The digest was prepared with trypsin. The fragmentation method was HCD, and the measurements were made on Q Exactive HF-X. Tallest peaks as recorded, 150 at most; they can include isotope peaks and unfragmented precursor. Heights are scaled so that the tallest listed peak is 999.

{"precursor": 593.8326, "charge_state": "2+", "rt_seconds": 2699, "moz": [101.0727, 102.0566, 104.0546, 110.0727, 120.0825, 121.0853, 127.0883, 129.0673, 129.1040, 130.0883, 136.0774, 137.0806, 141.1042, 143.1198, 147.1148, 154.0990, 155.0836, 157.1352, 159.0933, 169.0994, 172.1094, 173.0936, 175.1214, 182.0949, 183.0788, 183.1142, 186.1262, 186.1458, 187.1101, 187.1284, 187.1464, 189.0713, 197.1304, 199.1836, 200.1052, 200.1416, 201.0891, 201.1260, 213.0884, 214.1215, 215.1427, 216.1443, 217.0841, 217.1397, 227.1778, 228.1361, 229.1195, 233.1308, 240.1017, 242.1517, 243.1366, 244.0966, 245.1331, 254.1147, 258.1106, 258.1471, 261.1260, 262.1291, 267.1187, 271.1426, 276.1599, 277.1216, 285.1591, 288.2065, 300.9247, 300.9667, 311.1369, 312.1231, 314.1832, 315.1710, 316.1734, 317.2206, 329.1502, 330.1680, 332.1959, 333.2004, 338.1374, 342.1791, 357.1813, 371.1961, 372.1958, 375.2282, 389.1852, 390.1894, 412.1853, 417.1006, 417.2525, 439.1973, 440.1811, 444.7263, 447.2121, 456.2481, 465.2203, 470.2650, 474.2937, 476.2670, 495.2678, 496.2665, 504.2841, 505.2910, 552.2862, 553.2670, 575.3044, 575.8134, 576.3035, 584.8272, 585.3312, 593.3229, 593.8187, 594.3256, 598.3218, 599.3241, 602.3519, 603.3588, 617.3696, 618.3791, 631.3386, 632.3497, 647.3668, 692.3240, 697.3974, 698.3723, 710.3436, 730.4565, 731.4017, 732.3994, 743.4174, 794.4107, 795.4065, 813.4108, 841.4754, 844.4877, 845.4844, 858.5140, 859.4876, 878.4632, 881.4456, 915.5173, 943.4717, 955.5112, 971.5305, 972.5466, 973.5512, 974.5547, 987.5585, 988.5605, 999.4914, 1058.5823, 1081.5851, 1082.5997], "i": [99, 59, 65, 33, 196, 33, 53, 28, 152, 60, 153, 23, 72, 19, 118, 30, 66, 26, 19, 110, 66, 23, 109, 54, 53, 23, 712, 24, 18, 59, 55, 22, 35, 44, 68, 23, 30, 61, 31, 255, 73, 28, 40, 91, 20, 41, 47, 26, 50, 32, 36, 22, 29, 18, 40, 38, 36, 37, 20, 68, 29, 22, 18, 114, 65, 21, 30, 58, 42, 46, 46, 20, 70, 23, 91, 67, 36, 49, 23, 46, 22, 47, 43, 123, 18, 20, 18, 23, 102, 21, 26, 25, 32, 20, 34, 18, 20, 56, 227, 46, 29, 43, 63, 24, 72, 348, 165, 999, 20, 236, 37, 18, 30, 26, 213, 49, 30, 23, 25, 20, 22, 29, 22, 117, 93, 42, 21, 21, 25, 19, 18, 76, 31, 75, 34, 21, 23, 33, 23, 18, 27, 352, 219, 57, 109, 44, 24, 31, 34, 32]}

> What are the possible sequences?
QAEQLISEIR
Estimated probability: 99%
Could also be: none

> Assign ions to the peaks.
175.1214 y1, 288.2065 y2, 417.2525 y3, 504.2841 y4, 617.3696 y5, 730.4565 y6, 858.5140 y7, 987.5585 y8, 200.1052 b2, 329.1502 b3, 182.0949 b2-18, 183.0788 b2-17, 311.1369 b3-18, 312.1231 b3-17, 439.1973 b4-18, 440.1811 b4-17, 552.2862 b5-18, 553.2670 b5-17, 881.4456 b8-18, 101.0727 a1, 172.1094 a2, 584.8272 p-18^2, 330.1680 internal ISE, 371.1961 internal EQL, 102.0566 Imm-E, 372.1958 internal EQL M+1, 505.2910 y4 M+1, 585.3312 p-18^2 M+1, 988.5605 y8 M+1

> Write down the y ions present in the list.
y1, y2, y3, y4, y5, y6, y7 and y8.